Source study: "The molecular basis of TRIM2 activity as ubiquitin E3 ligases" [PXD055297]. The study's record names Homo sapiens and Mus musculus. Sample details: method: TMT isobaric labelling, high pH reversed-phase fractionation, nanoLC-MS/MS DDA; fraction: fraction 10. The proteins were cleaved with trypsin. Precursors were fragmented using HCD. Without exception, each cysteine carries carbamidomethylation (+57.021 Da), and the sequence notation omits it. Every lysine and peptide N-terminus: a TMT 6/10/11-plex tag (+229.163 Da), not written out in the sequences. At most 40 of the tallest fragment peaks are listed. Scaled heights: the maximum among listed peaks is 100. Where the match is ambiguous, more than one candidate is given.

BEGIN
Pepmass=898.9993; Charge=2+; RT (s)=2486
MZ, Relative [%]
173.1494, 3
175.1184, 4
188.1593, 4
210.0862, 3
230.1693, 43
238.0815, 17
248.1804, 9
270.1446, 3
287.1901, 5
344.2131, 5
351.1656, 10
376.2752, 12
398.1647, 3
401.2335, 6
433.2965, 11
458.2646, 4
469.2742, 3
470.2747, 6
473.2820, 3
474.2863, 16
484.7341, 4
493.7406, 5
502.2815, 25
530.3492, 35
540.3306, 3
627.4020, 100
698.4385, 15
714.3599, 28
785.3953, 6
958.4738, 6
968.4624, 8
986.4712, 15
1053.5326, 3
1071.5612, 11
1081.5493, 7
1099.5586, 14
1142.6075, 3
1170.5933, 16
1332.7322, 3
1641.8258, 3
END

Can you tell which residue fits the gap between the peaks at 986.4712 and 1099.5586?
Spacing 113.0874 -> leucine or isoleucine (L/I), residue mass 113.0841.

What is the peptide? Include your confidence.
GGGTPDANSLAPPGK [99%]

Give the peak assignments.
627.4020 y4, 230.1693 tag ion, 530.3492 y3, 714.3599 b6, 502.2815 b4, 474.2863 a4, 1170.5933 b11, 698.4385 y5, 986.4712 b9, 1099.5586 b10, 376.2752 y1, 433.2965 y2, 1071.5612 a10, 968.4624 b9-H2O, 1081.5493 b10-H2O, 958.4738 a9, 401.2335 b3, 785.3953 b7, 344.2131 b2, 287.1901 b1, 398.1647 int. PDAN

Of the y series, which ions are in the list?
y1, y2, y3, y4 and y5.